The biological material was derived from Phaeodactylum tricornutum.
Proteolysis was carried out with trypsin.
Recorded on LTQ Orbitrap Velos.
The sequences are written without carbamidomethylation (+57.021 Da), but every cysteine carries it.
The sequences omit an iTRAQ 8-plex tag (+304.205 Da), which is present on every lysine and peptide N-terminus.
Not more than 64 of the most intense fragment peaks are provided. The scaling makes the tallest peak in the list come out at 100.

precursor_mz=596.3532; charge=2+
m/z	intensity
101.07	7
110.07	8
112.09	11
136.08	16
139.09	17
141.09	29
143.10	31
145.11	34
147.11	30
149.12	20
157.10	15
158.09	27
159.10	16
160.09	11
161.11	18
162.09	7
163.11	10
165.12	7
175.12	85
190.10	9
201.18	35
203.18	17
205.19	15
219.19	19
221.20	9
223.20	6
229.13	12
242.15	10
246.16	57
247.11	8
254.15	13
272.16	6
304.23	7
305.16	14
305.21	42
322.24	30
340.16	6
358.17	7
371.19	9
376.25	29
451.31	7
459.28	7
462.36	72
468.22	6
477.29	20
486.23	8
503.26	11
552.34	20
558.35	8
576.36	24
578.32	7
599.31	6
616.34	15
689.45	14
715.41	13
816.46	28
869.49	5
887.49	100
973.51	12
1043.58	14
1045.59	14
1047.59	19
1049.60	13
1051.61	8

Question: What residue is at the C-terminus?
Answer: R, that is, arginine.

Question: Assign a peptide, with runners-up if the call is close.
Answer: ATVLQEAR
Estimated probability: 99%

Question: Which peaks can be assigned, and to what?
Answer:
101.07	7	immonium Q
110.07	8	?
112.09	11	immonium R-NH3
136.08	16	?
139.09	17	?
141.09	29	?
143.10	31	?
145.11	34	?
147.11	30	?
149.12	20	?
157.10	15	?
158.09	27	y1-NH3
159.10	16	?
160.09	11	?
161.11	18	?
162.09	7	?
163.11	10	?
165.12	7	?
175.12	85	y1
190.10	9	?
201.18	35	?
203.18	17	?
205.19	15	?
219.19	19	?
221.20	9	?
223.20	6	?
229.13	12	y2-NH3
242.15	10	?
246.16	57	y2
247.11	8	?
254.15	13	?
272.16	6	?
304.23	7	?
305.16	14	?
305.21	42	intact tag
322.24	30	?
340.16	6	?
358.17	7	y3-NH3
371.19	9	int LQE
376.25	29	b1
451.31	7	?
459.28	7	b2-H2O
462.36	72	?
468.22	6	?
477.29	20	b2
486.23	8	y4-NH3
503.26	11	y4
552.34	20	?
558.35	8	b3-H2O
576.36	24	b3
578.32	7	?
599.31	6	y5-NH3
616.34	15	y5
689.45	14	b4
715.41	13	y6
816.46	28	y7
869.49	5	?
887.49	100	?
973.51	12	?
1043.58	14	?
1045.59	14	?
1047.59	19	?
1049.60	13	?
1051.61	8	?

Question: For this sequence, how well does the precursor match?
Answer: Since the calculated m/z is 596.3536, the error works out to -0.6 ppm.

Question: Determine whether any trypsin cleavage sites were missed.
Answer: There are none.

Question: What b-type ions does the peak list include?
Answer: b1, b2, b3 and b4.

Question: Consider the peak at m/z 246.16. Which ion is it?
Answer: Identity of m/z 246.16: y2 - the last 2 residues (AR), charge 1+.